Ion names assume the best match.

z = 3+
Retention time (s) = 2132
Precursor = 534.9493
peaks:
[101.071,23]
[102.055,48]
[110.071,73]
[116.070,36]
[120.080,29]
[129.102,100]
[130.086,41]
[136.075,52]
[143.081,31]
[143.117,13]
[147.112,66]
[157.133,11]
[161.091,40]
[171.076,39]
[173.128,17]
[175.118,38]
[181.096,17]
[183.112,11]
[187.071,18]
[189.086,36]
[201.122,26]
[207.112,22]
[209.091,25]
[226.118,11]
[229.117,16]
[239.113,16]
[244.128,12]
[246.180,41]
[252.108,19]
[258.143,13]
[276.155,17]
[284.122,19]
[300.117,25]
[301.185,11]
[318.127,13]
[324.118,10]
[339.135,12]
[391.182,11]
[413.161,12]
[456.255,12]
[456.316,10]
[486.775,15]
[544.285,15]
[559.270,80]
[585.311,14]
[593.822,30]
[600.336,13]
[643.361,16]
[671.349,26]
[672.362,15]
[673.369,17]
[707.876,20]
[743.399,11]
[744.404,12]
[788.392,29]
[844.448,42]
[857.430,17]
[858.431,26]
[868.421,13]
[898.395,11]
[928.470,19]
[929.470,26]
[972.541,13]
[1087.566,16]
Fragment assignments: 101.071 immonium Q | 102.055 immonium E | 129.102 y1-H2O | 130.086 y1-NH3 | 147.112 y1 | 161.091 a2 | 171.076 b2-H2O | 189.086 b2 | 246.180 y2 | 300.117 b3-H2O | 318.127 b3 | 486.775 y9 2+ | 544.285 y10 2+ | 585.311 y11-NH3 2+ | 593.822 y11 2+ | 643.361 y12 2+ | 707.876 y13 2+ | 844.448 y8 | 972.541 y9 | 1087.566 y10
Possible identities: {"STEVVDKGNGQLEVK": "99%"}
Theoretical neutral mass: 1601.8261 Da
Error: +0.0 ppm
Matched intensity: 41%
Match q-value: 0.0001
Protein's organism: Vibrio cholerae
Observed mass: 1601.826 Da

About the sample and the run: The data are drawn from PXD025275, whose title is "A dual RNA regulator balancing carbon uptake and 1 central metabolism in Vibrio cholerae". This one is from Vibrio cholerae O1 biovar El Tor str. N16961. Sample details: material: cell lysate immunoprecipitate; genotype: wild type with SPA-tagged vcdP over-expression plasmid; treatment: anti-FLAG pull-down; medium: LB; time: mid-log phase. The digesting enzyme was trypsin. MS/MS on Q Exactive Plus, fragmentation by HCD.